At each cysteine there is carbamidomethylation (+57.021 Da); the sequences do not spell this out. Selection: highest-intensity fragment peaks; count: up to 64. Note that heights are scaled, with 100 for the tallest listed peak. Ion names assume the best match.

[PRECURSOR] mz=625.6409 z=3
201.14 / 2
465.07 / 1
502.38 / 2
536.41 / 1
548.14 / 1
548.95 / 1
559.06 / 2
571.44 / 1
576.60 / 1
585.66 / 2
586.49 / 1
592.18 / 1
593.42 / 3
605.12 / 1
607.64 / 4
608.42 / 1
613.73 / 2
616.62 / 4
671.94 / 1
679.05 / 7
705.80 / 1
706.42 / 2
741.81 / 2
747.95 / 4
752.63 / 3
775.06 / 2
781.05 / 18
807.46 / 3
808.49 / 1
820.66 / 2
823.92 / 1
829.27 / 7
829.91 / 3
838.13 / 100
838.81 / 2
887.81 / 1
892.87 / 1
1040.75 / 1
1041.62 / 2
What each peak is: 593.42 -> y5, 679.05 -> y12^2, 752.63 -> y13^2, 781.05 -> y14^2, 838.13 -> y15^2
Likeliest peptide: TVNGFGIDHDILQASCK [very strong, 99%]
Mods: only the fixed ones | Molecular formula: C80H127N23O27S | Error: +0.9 ppm | Intensity explained: 66% | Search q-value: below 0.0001 | Protein's organism: Staphylococcus aureus

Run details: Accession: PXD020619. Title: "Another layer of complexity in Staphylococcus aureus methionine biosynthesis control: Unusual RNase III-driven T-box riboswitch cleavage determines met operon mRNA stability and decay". Sample from Staphylococcus aureus subsp. aureus str. Newman. Glass-bead lysis, TCEP reduction, iodoacetamide alkylation, tryptic in-solution digest, C18 ZipTip desalting; nanoLC (20 cm C18, 180 min acetonitrile gradient) on Orbitrap Elite/Velos Pro, full scan at 60,000 resolution, top-20 CID MS/MS in ion trap. The proteins had been digested by trypsin. Note that fragmentation was by CID. Low-resolution MS/MS; allow 0.5 m/z on fragment masses.